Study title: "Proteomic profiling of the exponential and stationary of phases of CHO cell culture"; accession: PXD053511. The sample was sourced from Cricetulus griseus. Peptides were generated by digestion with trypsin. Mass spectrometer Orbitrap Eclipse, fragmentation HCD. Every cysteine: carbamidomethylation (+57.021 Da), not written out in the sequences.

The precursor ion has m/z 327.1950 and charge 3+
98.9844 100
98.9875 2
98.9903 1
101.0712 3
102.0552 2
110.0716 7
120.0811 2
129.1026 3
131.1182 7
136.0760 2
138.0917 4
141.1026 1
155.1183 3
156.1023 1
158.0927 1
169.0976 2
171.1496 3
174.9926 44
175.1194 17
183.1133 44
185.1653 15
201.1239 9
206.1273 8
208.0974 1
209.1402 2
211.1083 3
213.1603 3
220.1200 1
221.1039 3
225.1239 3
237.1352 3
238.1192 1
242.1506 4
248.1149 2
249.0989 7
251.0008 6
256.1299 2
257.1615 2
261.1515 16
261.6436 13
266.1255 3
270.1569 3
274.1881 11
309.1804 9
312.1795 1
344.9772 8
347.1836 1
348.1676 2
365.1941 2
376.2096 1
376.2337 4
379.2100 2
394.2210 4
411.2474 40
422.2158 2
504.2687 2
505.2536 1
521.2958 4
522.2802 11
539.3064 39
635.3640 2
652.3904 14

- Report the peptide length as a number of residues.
  Peptide length = 8 residues.

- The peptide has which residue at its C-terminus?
  Arginine, R.

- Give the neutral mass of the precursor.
  Applying (m/z − 1.00728) × 3 yields 978.563 Da.

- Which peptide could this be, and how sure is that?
  EVVLQHVR
Certainty: 99%

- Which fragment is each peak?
  y3	411.2474
y4	539.3064
y1	175.1194
y5	652.3904
y4-NH3(2+)	261.6436
y2	274.1881
y4-NH3	522.2802
a2	201.1239
y3(2+)	206.1273
imm. H	110.0716
y4-H2O	521.2958
y3-NH3	394.2210
y6(2+)	376.2337
y4(2+)	270.1569
imm. Q	101.0712
b2-H2O	211.1083
int LQH	379.2100
a1	102.0552
y5-NH3	635.3640
int QHV	365.1941
y2-NH3	257.1615
y1-NH3	158.0927

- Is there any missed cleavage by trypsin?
  No, none.

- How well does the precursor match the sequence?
  Error +2.1 ppm vs. calculated m/z 327.1943.

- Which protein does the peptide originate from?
  Thrombomodulin (I79_018102, G3I3T4), residues 796 to 803; number of other genes with the same peptide: 1.

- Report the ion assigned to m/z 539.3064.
  Peak m/z 539.3064 -> y4: the last 4 residues (QHVR), charge 1+.